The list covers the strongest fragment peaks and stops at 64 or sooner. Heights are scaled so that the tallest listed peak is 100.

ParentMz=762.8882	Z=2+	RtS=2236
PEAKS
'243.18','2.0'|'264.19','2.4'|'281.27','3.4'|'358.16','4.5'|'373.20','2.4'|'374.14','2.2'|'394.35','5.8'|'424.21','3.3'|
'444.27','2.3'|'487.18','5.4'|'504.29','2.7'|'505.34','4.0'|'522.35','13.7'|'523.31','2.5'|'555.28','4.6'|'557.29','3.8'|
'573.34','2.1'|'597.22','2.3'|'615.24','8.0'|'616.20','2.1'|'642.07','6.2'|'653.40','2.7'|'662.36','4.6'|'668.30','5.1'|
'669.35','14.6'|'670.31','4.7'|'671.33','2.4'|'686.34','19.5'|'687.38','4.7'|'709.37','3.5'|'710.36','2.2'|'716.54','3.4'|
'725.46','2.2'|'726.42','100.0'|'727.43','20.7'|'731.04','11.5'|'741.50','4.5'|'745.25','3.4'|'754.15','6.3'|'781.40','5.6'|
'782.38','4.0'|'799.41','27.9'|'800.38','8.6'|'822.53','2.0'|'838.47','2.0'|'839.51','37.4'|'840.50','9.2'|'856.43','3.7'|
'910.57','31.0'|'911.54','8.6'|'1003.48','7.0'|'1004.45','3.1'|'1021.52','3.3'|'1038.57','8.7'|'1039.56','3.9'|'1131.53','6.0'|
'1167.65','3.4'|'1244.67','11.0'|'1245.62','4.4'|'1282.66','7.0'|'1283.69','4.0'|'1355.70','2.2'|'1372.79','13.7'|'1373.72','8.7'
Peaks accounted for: y2 +QK[Label:13C(6)] (281.27), y3 +L (394.35), y4 +Q (522.35), y5 +M[Oxidation] (669.35), y6 +G (726.42), y7 +L (839.51), y8 +A (910.57), y9 +Q (1038.57), y10 +E (1167.65), y11 +D (1282.66), b2 +IE (243.18), b3 +D (358.16), b4 +E (487.18), b5 +Q (615.24), b6 +A (686.34), b7 +L (799.41), b8 +G (856.43), b9 +M[Oxidation] (1003.48), b10 +Q (1131.53), b11 +L (1244.67), b12 +Q (1372.79), y2-NH3 (264.19), y4-H2O (504.29), y4-NH3 (505.34), y6-NH3 (709.37), y7-NH3 (822.53), y9-NH3 (1021.52), b5-H2O (597.22), b6-H2O (668.30), b7-H2O (781.40), b8-H2O (838.47), b12-NH3 (1355.70), y4 13C (523.31), b5 13C (616.20), y5 13C (670.31), b6 13C (687.38), y6 13C (727.43), b7 13C (800.38), y7 13C (840.50), y8 13C (911.54), b9 13C (1004.45), y9 13C (1039.56), b11 13C (1245.62), y11 13C (1283.69), b12 13C (1373.72)
Candidates: {"IEDEQALGM[Oxidation]QLQK[Label:13C(6)]": "secure, 99%"}
Calculated monoisotopic mass: 1523.7597 Da
Mass error: +1.4 ppm
Cleavages seen: 11 of 12
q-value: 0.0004
Precursor neutral mass: 1523.762 Da

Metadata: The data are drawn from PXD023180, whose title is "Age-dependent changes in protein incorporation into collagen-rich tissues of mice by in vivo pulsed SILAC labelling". The origin of the sample is Mus musculus. Experimental condition: treatment: pulsed SILAC heavy lysine diet. The enzyme used for digestion was trypsin. Fragmentation mode: CID. MS2 resolution: low (0.5 m/z tolerance).